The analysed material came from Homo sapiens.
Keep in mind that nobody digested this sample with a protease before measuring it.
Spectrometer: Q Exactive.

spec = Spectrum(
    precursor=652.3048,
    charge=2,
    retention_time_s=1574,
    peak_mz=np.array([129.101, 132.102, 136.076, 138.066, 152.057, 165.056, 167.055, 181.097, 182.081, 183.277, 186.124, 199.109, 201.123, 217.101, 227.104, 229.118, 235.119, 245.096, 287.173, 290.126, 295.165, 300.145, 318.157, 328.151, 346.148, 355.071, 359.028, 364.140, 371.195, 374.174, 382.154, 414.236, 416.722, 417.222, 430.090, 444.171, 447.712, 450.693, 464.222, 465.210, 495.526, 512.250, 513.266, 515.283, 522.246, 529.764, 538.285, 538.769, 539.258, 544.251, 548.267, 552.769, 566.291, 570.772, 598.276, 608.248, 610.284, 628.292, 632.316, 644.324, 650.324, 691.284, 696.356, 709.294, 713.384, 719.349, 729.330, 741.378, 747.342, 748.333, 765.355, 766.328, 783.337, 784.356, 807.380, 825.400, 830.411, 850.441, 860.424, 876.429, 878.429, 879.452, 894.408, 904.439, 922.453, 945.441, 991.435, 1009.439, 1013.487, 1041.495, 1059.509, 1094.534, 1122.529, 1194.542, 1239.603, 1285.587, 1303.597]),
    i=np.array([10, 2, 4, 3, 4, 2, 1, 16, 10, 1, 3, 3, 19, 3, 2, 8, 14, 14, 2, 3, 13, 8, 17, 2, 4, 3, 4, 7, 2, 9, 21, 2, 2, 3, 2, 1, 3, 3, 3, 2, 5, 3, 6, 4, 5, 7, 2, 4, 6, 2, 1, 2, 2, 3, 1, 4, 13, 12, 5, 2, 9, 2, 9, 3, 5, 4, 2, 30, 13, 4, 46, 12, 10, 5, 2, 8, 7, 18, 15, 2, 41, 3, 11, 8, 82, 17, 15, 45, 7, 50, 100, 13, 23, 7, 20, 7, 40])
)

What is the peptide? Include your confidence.
M[Oxidation]PHPETGKDLY 99%

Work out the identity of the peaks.
immonium Y 136.076, b2-CH4SO 181.097, y1 182.081, internal GK 186.124, internal PE-CO 199.109, internal DL-CO 201.123, a2 217.101, internal PE 227.104, internal DL 229.118, internal PH 235.119, b2 245.096, internal TGK 287.173, y2 295.165, b3-CH4SO 318.157, internal PET 328.151, b6-H2O 2+ 346.148, b3-H2O 364.140, b3 382.154, internal GKDL 414.236, b8 2+ 447.712, internal HPET 465.210, internal PETGK 513.266, y4 538.285, b5-CH4SO 544.251, b5 608.248, internal PETGKD 628.292, b6-H2O 691.284, y6 696.356, b6 709.294, b7 766.328, y7-H2O 807.380, y7 825.400, b8-CH4SO 830.411, b8 894.408, y8-H2O 904.439, y8 922.453, b9-CH4SO 945.441, b9-H2O 991.435, b9 1009.439, y9-H2O 1041.495, y9 1059.509, a10 1094.534, b10 1122.529, p 1303.597

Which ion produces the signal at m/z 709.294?
m/z 709.294 is labelled b6, which refers to the first 6 residues (MPHPET), charge 1+.

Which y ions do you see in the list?
y1, y2, y4, y6, y7, y8 and y9.